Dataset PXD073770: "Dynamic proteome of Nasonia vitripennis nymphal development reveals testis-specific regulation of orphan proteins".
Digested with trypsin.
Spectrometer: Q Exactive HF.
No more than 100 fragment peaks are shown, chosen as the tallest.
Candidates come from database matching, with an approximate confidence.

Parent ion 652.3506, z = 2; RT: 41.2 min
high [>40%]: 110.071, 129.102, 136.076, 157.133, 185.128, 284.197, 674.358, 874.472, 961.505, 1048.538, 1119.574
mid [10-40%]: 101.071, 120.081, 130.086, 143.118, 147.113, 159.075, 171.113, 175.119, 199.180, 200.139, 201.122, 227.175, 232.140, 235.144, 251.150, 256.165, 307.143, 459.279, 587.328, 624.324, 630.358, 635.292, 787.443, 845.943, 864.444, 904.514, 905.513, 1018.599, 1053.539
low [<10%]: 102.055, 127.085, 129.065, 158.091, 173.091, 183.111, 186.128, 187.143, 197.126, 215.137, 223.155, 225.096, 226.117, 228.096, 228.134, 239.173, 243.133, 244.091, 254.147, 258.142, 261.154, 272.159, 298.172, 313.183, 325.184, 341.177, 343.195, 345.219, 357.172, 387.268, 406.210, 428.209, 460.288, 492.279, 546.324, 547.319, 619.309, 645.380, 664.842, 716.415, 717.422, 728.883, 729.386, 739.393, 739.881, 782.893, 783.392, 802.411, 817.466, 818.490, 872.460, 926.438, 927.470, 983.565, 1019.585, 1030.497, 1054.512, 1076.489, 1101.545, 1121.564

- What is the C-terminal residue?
  Arginine, i.e. R.

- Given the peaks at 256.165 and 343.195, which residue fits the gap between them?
  For a gap of 87.030, the match is serine (S), with residue mass 87.032.

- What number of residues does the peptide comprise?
  13 residues.

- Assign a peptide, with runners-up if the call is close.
  ALASSSLSQNLGR
Reliability: near certain

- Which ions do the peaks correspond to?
  101.071: imm(Q)
157.133: a2+
158.091: y1-NH3+
175.119: y1+
185.128: b2+
232.140: y2+
254.147: int. LAS-H2O
256.165: b3+
272.159: int. LAS
325.184: b4-H2O+
343.195: b4+
587.328: y5+
674.358: y6+
787.443: y7+
874.472: y8+
961.505: y9+
1048.538: y10+
1119.574: y11+

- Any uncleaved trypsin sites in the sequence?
  None present.

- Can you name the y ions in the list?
  y1, y2, y5, y6, y7, y8, y9, y10 and y11.

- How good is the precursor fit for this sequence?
  With a calculated m/z of 652.3519, the error comes to -1.9 ppm.